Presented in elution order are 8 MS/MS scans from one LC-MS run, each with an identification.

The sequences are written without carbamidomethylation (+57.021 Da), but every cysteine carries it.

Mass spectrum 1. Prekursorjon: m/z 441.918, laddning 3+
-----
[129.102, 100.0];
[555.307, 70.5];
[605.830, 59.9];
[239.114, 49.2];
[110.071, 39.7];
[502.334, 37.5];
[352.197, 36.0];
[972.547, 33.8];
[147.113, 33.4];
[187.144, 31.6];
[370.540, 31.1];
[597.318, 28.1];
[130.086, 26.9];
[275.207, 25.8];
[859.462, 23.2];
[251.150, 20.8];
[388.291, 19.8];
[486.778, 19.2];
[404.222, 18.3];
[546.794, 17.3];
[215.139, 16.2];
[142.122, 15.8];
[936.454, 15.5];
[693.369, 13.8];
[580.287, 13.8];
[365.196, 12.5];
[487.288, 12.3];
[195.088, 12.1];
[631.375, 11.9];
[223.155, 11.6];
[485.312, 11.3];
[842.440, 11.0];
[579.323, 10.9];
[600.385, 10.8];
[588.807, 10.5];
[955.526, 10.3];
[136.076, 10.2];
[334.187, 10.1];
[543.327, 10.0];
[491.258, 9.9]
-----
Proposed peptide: ITHLNNENLKK
How sure: 99%
Formula: C57H98N18O18
Cleavages seen: 10 of 10
Order not fixed by the main ion series: none
Peak assignments: 147.113 [y1], 275.207 [y2], 388.291 [y3], 502.334 [y4], 631.375 [y5], 859.462 [y7], 972.547 [y8], 486.778 [y8^2], 555.307 [y9^2], 370.540 [y9^3], 605.830 [y10^2], 404.222 [y10^3], 215.139 [b2], 352.197 [b3], 579.323 [b5], 693.369 [b6], 936.454 [b8], 129.102 [y1-H2O], 130.086 [y1-NH3], 485.312 [y4-NH3], 842.440 [y7-NH3], 955.526 [y8-NH3], 546.794 [y9-NH3^2], 597.318 [y10-NH3^2], 334.187 [b3-H2O], 187.144 [a2], 223.155 [int HL-CO], 239.114 [int TH], 251.150 [int HL], 365.196 [int HLN], 110.071 [H immonium]

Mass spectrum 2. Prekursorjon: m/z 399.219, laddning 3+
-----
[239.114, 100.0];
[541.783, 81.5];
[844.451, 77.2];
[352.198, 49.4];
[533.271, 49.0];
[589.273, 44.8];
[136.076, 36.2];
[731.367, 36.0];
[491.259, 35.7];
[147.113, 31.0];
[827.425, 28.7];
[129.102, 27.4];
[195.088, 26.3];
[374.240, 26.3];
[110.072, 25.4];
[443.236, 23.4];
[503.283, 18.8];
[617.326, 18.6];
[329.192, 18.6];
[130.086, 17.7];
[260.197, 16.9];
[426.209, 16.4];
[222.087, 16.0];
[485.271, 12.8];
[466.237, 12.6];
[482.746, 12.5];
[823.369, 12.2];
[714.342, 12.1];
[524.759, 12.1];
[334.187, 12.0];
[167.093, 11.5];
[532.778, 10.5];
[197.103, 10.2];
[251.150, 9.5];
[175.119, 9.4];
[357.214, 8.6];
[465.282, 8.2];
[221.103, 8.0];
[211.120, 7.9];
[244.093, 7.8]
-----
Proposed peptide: ITHLNNENLK
How sure: 99%
Formula: C51H86N16O17
Cleavages seen: 9 of 9
Order not fixed by the main ion series: none
Peak assignments: 147.113 [y1], 260.197 [y2], 374.240 [y3], 503.283 [y4], 617.326 [y5], 731.367 [y6], 844.451 [y7], 491.259 [y8^2], 541.783 [y9^2], 352.198 [b3], 465.282 [b4], 129.102 [y1-H2O], 130.086 [y1-NH3], 357.214 [y3-NH3], 485.271 [y4-H2O], 714.342 [y6-NH3], 827.425 [y7-NH3], 482.746 [y8-NH3^2], 532.778 [y9-H2O^2], 533.271 [y9-NH3^2], 334.187 [b3-H2O], 211.120 [int TH-CO], 221.103 [int TH-H2O], 239.114 [int TH], 244.093 [int NE], 251.150 [int HL], 466.237 [int THLN], 110.072 [H immonium]

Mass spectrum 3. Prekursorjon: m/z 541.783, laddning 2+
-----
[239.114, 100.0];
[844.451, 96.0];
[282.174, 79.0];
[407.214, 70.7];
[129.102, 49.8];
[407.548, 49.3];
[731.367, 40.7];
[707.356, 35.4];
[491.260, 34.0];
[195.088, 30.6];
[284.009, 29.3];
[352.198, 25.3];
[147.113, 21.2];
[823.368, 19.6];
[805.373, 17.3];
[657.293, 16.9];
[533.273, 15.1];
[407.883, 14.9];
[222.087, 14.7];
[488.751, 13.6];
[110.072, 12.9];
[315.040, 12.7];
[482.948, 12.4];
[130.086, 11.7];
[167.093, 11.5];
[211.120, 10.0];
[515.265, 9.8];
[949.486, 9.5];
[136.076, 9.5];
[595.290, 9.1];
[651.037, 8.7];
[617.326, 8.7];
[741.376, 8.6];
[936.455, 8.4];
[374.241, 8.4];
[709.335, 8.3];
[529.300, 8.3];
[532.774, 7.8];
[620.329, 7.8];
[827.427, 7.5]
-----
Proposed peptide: THLNNENLK
How sure: 99%
Formula: C45H75N15O16
Cleavages seen: 7 of 8
Order not fixed by the main ion series: N5-E6
Peak assignments: 147.113 [y1], 374.241 [y3], 617.326 [y5], 731.367 [y6], 844.451 [y7], 491.260 [y8^2], 239.114 [b2], 352.198 [b3], 823.368 [b7], 936.455 [b8], 129.102 [y1-H2O], 130.086 [y1-NH3], 827.427 [y7-NH3], 211.120 [a2], 532.774 [prec-H2O^2], 533.273 [prec-NH3^2], 110.072 [H immonium]

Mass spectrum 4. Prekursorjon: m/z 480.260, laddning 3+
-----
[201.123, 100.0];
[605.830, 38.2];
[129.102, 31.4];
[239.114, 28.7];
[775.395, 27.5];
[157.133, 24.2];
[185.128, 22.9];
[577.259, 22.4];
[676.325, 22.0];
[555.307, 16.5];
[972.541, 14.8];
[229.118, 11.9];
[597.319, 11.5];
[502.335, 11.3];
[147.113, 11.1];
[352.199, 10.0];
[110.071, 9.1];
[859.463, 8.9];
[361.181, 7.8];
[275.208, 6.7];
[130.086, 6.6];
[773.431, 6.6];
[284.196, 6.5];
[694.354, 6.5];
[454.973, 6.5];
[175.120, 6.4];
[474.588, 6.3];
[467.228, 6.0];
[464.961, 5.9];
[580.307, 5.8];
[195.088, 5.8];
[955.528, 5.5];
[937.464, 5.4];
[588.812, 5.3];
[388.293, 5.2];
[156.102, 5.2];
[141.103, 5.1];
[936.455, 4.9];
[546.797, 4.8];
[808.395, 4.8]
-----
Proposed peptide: N(+0.98)ITHLNNENLKK
How sure: 99%
Formula: C61H103N19O21
Cleavages seen: 10 of 11
Order not fixed by the main ion series: N1-I2
Peak assignments: 147.113 [y1], 275.208 [y2], 388.293 [y3], 502.335 [y4], 859.463 [y7], 972.541 [y8], 555.307 [y9^2], 605.830 [y10^2], 229.118 [b2], 467.228 [b4], 580.307 [b5], 694.354 [b6], 808.395 [b7], 129.102 [y1-H2O], 130.086 [y1-NH3], 955.528 [y8-NH3], 546.797 [y9-NH3^2], 597.319 [y10-NH3^2], 201.123 [a2], 474.588 [prec-NH3^3], 239.114 [int TH], 352.199 [int ITH], 110.071 [H immonium]

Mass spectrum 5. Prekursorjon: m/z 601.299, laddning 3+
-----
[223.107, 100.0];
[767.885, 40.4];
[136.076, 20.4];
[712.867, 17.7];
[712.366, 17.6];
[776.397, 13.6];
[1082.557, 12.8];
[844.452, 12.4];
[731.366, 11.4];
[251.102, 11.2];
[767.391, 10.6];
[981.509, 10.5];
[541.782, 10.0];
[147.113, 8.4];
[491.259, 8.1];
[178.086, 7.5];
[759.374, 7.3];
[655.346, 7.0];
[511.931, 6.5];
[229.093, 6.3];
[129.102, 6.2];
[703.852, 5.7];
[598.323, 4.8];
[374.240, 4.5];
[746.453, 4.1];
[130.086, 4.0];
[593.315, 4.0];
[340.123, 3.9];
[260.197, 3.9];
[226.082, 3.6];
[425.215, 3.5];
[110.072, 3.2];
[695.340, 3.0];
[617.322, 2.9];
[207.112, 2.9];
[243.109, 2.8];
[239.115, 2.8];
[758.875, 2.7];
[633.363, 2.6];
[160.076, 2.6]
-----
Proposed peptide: SYQNNITHLNNENLK
How sure: 99%
Formula: C76H120N24O27
Cleavages seen: 12 of 14
Order not fixed by the main ion series: S1-Y2, N11-E12
Peak assignments: 147.113 [y1], 260.197 [y2], 374.240 [y3], 617.322 [y5], 731.366 [y6], 844.452 [y7], 981.509 [y8], 491.259 [y8^2], 1082.557 [y9], 541.782 [y9^2], 598.323 [y10^2], 655.346 [y11^2], 712.366 [y12^2], 776.397 [y13^2], 251.102 [b2], 129.102 [y1-H2O], 130.086 [y1-NH3], 703.852 [y12-NH3^2], 767.391 [y13-H2O^2], 767.885 [y13-NH3^2], 223.107 [a2], 229.093 [int NN], 239.115 [int TH], 243.109 [int QN], 110.072 [H immonium], 136.076 [Y immonium], 712.867 [y12^2 isotope]

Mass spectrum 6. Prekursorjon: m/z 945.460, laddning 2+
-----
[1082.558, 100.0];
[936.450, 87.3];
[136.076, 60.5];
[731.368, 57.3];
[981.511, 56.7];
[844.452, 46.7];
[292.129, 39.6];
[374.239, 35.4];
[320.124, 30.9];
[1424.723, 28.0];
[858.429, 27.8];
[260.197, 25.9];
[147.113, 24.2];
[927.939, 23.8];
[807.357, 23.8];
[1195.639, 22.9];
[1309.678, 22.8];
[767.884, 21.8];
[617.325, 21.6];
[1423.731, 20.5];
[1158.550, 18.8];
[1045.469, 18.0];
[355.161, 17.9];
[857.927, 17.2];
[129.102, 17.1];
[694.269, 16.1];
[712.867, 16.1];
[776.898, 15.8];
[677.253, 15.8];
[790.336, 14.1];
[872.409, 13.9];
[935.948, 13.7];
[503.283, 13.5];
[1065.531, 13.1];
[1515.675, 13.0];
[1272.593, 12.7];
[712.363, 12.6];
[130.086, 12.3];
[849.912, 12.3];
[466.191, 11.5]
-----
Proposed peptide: SSYQNNITHLNNENLK as its M+1 isotope
How sure: 90%
Formula: C79H125N25O29
Cleavages seen: 13 of 15
Order not fixed by the main ion series: Y3-Q4
Peak assignments: 147.113 [y1], 260.197 [y2], 374.239 [y3], 503.283 [y4], 617.325 [y5], 731.368 [y6], 844.452 [y7], 981.511 [y8], 1082.558 [y9], 1195.639 [y10], 1309.678 [y11], 1423.731 [y12], 712.363 [y12^2], 857.927 [y14^2], 466.191 [b4], 694.269 [b6], 807.357 [b7], 1045.469 [b9], 1158.550 [b10], 1272.593 [b11], 1515.675 [b13], 129.102 [y1-H2O], 130.086 [y1-NH3], 1065.531 [y9-NH3], 767.884 [y13-NH3^2], 320.124 [b3-H2O], 677.253 [b6-NH3], 790.336 [b7-NH3], 935.948 [prec-H2O^2], 936.450 [prec-NH3^2], 292.129 [int YQ], 136.076 [Y immonium], 712.867 [y12^2 isotope], 858.429 [y14^2 isotope], 1424.723 [y12 isotope]

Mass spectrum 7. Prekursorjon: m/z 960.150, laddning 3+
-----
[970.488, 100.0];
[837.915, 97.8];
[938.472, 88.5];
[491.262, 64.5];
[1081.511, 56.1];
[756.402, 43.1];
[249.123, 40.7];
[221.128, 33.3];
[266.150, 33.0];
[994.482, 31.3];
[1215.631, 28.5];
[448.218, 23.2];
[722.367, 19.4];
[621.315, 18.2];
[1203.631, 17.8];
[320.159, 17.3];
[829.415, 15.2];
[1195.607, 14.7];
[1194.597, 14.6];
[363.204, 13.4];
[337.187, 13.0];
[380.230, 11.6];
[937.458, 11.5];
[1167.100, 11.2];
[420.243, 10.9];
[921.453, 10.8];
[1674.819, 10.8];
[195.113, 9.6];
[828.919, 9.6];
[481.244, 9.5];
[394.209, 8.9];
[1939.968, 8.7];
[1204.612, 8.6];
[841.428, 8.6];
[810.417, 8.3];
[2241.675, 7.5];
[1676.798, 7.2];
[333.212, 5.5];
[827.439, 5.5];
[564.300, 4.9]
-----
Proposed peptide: TFAQPPPAQPPAPPASQLSGSQTGGSSSVK as its M+1 isotope
How sure: 90%
Formula: C125H197N35O43
Cleavages seen: 16 of 29
Order not fixed by the main ion series: T1-F2, P6-A8, P10-A12, P13-Q17, S21-Q22, G25-S26, S28-K30
Peak assignments: 333.212 [y3], 420.243 [y4], 564.300 [y6], 621.315 [y7], 722.367 [y8], 937.458 [y10], 994.482 [y11], 1081.511 [y12], 1194.597 [y13], 1674.819 [y18], 837.915 [y18^2], 1939.968 [y21], 970.488 [y21^2], 1167.100 [y25^2], 1215.631 [y26^2], 249.123 [b2], 320.159 [b3], 448.218 [b4], 810.417 [b8], 938.472 [b9], 1203.631 [b12], 828.919 [y18-H2O^2], 829.415 [y18-NH3^2], 921.453 [b9-NH3], 221.128 [a2], 195.113 [int PP], 266.150 [int PPA], 337.187 [int APPA], 363.204 [int PPPA], 394.209 [int AQPP], 491.262 [int PPPAQ], 1195.607 [y13 isotope]

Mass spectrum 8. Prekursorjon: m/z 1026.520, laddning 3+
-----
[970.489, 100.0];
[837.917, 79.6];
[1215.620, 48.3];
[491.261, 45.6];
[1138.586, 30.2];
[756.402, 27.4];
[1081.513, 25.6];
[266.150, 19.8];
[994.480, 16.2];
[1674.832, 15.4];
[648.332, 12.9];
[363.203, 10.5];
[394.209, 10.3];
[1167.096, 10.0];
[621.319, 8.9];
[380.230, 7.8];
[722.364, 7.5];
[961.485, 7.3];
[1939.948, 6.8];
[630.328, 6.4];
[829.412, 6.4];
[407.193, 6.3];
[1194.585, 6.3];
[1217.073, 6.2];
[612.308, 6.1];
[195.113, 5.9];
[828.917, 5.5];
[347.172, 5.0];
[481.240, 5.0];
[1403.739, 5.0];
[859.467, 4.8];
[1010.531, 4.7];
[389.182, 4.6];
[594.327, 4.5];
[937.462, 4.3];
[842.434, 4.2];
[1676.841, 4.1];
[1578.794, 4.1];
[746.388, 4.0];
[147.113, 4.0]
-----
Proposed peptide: LSTFAQPPPAQPPAPPASQLSGSQTGGSSSVK
How sure: 90%
Formula: C134H213N37O46
Cleavages seen: 13 of 31
Order not fixed by the main ion series: L1-Q6, P9-A10, P12-A14, P15-Q19, S23-Q24, G26-V31
Peak assignments: 147.113 [y1], 621.319 [y7], 722.364 [y8], 937.462 [y10], 994.480 [y11], 1081.513 [y12], 1194.585 [y13], 1674.832 [y18], 837.917 [y18^2], 1939.948 [y21], 970.489 [y21^2], 1167.096 [y25^2], 1215.620 [y26^2], 648.332 [b6], 842.434 [b8], 1010.531 [b10], 1138.586 [b11], 1403.739 [b14], 828.917 [y18-H2O^2], 829.412 [y18-NH3^2], 961.485 [y21-H2O^2], 630.328 [b6-H2O], 195.113 [int PP], 266.150 [int PPA], 347.172 [int FAQ], 363.203 [int PPPA], 394.209 [int AQPP], 407.193 [int STFA], 481.240 [int PPASQ], 491.261 [int PPPAQ], 594.327 [int PPASQL]

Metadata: Sample species: Homo sapiens. The fragmentation method was HCD.